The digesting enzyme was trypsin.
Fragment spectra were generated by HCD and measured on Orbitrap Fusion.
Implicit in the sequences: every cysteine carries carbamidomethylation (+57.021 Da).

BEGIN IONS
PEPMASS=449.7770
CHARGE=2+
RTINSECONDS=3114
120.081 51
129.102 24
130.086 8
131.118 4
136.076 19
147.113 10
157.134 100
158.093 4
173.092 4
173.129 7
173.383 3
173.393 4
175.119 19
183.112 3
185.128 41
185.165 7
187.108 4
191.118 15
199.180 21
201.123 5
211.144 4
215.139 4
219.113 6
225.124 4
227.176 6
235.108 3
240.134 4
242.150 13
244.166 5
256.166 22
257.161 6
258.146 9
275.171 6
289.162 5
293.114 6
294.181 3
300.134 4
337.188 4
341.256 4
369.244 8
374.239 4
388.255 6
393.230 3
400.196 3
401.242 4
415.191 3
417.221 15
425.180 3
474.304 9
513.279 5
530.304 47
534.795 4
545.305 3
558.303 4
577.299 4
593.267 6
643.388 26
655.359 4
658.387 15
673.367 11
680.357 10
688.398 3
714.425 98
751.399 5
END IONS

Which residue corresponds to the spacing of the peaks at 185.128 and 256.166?
A residue mass of 71.037, that of alanine (A), matches the observed gap of 71.038.

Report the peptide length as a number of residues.
A total of 8 residues.

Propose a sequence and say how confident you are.
AIAILQNR
Confidence: 99%
Not ruled out: n/a

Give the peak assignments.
{"a2": 157.134, "y6": 714.425, "y4": 530.304, "b2": 185.128, "y5": 643.388, "b3": 256.166, "internal IL-CO": 199.180, "y1": 175.119, "y3": 417.221, "internal LQ": 242.150, "internal IL": 227.176, "y4-NH3": 513.279, "y2": 289.162, "y1-NH3": 158.093, "y3-NH3": 400.196}

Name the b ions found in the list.
b2 and b3.

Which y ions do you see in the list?
y1, y2, y3, y4, y5 and y6.

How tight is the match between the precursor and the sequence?
The error is -0.2 ppm relative to the theoretical m/z of 449.7771.

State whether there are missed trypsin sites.
Missed sites: 0.